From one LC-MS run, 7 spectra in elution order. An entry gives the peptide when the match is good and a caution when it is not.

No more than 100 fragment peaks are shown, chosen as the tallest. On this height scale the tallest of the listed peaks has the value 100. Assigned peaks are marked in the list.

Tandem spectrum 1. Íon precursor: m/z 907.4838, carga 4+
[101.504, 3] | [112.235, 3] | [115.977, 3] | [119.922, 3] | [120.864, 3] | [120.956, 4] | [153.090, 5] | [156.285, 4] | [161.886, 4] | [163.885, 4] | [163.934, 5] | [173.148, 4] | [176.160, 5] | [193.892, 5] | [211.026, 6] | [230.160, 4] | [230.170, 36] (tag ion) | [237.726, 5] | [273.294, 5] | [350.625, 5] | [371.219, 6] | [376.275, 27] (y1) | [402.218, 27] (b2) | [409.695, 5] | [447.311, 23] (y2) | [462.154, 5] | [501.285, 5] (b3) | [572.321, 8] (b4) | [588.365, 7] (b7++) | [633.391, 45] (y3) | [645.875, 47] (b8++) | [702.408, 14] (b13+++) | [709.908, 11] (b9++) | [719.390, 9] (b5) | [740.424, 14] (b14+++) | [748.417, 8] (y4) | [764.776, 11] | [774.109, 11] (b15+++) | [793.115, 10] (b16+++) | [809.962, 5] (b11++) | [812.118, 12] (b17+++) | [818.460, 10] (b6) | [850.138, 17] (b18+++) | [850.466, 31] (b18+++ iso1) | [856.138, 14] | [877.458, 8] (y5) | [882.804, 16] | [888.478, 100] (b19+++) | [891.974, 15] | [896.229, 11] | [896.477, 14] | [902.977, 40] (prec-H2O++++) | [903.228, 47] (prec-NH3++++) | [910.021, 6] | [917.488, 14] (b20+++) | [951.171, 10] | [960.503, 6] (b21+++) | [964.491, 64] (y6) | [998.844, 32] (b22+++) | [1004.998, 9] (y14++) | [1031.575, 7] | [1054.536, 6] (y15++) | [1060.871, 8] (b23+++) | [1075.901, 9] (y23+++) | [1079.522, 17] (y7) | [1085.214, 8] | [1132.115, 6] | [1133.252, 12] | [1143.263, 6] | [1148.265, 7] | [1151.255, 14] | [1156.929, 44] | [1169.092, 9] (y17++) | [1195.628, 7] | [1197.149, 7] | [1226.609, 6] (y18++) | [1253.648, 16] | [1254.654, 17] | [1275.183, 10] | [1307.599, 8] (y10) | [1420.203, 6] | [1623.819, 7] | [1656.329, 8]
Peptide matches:
1) [+229.1629]-GDVAFVK[+229.1629]DQTVK[+229.1629]ENTGGNN[+0.9840]SEDWAK[+229.1629] (0.85)
2) [+229.1629]-GDVAFVK[+229.1629]DQTVK[+229.1629]ENTGGN[+0.9840]NSEDWAK[+229.1629] (0.10)
Order not fixed by the main ion series: G1-D2, K12-E13

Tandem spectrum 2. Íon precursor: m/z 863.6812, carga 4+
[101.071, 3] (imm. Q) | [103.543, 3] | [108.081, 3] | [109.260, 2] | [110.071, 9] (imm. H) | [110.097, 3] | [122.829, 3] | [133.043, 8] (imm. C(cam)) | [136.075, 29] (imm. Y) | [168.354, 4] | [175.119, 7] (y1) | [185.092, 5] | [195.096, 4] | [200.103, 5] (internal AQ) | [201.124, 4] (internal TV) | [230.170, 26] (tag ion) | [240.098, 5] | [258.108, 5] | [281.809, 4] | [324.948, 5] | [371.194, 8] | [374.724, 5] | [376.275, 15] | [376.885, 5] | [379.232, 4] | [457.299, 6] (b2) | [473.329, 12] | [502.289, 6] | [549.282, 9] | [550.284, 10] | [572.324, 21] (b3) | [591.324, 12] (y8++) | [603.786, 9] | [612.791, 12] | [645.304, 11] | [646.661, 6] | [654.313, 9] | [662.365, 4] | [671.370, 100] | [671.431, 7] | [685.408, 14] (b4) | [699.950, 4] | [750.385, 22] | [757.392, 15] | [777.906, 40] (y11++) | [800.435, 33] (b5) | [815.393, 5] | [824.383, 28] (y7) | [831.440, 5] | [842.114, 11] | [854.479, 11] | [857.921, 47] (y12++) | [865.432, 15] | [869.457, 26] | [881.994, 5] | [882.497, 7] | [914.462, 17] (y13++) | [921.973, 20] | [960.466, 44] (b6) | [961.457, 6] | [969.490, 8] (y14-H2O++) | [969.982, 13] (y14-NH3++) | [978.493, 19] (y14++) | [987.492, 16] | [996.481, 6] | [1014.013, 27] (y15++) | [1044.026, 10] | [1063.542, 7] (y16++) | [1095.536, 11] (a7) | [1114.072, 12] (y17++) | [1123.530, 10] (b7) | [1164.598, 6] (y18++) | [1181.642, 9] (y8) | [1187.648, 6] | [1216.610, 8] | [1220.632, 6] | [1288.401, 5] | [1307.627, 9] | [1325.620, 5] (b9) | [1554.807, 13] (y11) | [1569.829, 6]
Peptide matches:
1) [+229.1629]-VQDLDC[+57.0215]YTTVAQLC[+57.0215]PFEK[+229.1629]PGTHC[+57.0215]PR picked at isotope +1 (0.99)
Order not fixed by the main ion series: V1-Q2, P15-E17, P19-P24

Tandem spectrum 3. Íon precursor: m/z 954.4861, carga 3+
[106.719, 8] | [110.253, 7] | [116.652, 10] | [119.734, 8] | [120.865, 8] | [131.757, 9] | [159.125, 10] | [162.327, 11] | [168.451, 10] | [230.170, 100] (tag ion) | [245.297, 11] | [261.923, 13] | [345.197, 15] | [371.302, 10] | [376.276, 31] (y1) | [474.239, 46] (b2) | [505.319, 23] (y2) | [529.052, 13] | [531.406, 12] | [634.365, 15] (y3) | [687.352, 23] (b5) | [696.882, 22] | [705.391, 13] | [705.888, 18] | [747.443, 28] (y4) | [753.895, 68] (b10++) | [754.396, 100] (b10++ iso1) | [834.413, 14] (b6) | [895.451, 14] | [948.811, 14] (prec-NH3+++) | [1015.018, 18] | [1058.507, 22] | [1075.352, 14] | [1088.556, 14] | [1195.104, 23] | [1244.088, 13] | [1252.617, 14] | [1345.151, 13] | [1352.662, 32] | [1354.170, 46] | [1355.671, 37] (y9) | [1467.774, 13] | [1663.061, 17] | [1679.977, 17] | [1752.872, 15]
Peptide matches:
1) [+229.1629]-EDAAAFAEK[+229.1629]N[+0.9840]GWSYDIEEK[+229.1629] (0.85)
2) another sequence or form (0.15)
Order not fixed by the main ion series: E1-D2, A7-N10, G11-D15

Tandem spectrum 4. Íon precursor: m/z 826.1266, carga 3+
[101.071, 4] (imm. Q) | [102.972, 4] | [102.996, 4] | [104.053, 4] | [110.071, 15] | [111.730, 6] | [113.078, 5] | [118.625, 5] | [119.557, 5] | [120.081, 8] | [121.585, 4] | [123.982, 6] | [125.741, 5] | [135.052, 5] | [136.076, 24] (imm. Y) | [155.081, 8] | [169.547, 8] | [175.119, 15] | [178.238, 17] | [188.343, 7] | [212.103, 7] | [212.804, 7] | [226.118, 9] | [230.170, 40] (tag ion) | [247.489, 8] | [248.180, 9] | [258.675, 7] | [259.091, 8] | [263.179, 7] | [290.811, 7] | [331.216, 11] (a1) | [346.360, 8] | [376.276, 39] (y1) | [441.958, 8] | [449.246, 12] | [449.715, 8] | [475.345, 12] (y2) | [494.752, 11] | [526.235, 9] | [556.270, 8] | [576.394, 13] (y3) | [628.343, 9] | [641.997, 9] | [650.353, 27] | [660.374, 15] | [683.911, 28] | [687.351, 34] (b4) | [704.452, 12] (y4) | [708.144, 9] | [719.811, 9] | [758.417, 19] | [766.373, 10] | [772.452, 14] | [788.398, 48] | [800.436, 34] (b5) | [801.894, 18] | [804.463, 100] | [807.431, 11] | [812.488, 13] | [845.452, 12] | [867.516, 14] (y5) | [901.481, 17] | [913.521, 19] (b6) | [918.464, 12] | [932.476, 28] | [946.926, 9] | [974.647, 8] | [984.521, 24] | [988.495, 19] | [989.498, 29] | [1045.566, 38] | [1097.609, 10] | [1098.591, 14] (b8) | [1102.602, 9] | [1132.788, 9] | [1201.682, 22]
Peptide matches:
1) [+229.1629]-EAEQLLQGPLGDQYQTVK[+229.1629] picked at isotope +1 (0.90)
Order not fixed by the main ion series: E1-Q4, Q7-G8, P9-Q13

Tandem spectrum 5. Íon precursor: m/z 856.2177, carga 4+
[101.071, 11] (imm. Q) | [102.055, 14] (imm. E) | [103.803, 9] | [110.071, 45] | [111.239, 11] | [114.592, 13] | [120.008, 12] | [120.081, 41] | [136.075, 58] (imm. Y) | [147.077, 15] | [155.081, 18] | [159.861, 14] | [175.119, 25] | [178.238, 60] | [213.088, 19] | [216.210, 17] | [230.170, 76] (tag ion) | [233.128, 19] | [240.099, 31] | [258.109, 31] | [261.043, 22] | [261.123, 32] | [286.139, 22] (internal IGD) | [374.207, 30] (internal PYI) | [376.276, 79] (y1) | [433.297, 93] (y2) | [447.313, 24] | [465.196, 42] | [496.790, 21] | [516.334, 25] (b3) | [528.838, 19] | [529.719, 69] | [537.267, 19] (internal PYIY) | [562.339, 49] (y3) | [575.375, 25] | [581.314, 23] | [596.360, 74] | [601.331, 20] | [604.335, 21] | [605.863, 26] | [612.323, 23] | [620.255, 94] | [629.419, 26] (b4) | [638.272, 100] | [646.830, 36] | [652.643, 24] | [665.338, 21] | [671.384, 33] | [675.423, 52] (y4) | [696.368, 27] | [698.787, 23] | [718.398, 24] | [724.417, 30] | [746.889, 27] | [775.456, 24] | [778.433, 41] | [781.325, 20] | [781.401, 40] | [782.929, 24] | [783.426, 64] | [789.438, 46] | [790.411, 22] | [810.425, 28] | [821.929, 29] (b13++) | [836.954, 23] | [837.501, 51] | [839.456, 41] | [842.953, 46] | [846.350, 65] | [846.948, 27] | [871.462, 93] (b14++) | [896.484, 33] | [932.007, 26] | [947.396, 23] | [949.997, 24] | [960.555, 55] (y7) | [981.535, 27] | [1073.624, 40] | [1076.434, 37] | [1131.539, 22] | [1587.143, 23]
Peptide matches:
1) TGK[+229.1629]IPVTDEEQTNVPYIYAIGDILEGK[+229.1629] (0.90)
Order not fixed by the main ion series: T1-K3, P5-N13, P15-I20, G21-I23

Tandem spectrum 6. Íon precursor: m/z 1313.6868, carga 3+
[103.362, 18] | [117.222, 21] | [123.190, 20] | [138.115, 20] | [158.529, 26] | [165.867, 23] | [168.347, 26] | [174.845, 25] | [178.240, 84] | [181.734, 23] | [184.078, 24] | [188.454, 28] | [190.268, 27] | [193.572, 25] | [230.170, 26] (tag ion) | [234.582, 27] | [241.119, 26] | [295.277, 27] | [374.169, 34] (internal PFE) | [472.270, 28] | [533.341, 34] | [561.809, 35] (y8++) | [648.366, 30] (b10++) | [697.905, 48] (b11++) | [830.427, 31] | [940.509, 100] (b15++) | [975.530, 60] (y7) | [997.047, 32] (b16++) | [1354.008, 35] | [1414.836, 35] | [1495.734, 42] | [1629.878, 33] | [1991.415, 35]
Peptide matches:
1) [+229.1629]-SAIRDNNPVVVLENELMYGVPFEFPSEAQSK[+229.1629] picked at isotope +1 (0.60)
2) another sequence or form (0.40)

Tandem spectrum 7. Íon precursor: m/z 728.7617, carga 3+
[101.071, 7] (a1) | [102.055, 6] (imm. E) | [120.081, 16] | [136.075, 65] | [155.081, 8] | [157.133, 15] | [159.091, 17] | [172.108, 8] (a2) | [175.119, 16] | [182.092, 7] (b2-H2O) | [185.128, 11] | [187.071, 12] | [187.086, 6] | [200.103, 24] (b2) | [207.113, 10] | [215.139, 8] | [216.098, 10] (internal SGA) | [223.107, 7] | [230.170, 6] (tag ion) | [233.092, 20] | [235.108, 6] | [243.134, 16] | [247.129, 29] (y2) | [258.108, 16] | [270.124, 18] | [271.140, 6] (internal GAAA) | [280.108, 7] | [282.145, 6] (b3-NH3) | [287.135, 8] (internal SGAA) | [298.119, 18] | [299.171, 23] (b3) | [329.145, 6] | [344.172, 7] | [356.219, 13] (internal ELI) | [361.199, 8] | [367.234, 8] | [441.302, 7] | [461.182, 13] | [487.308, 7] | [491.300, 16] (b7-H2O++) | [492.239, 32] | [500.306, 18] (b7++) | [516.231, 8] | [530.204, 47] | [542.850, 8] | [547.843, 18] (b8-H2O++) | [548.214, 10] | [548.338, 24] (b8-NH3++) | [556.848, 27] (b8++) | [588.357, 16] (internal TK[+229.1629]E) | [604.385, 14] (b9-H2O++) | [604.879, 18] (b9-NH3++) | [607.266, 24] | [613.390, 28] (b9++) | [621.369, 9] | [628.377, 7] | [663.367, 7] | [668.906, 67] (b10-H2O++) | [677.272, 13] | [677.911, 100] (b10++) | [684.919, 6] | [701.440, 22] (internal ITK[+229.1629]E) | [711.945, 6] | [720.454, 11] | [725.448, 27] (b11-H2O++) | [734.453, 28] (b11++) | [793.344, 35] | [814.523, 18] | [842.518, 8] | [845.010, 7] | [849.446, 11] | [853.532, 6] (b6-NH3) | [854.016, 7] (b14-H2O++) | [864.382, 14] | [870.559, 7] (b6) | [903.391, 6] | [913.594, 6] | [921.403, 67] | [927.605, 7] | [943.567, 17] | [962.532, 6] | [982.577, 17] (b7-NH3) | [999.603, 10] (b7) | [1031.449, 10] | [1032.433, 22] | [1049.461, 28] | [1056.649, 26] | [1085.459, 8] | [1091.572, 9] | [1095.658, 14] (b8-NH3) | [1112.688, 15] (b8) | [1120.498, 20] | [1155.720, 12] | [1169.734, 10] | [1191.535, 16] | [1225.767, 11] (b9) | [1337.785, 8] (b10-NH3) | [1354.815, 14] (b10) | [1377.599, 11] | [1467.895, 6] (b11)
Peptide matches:
1) QAVITK[+229.1629]ELIEIISGAAALD (0.99)
Order not fixed by the main ion series: Q1-A2, I4-K6, I12-A17, L18-D19

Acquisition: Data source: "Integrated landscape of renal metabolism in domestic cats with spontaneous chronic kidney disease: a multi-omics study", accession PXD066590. Taxonomy: Felis catus. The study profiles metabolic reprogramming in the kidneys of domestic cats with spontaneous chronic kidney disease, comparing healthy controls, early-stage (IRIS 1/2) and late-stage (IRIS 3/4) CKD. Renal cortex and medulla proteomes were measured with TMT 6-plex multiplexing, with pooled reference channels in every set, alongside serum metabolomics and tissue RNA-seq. Experimental condition: material: kidney medulla. Protein cleavage by trypsin. Spectra were acquired on Orbitrap Fusion Lumos.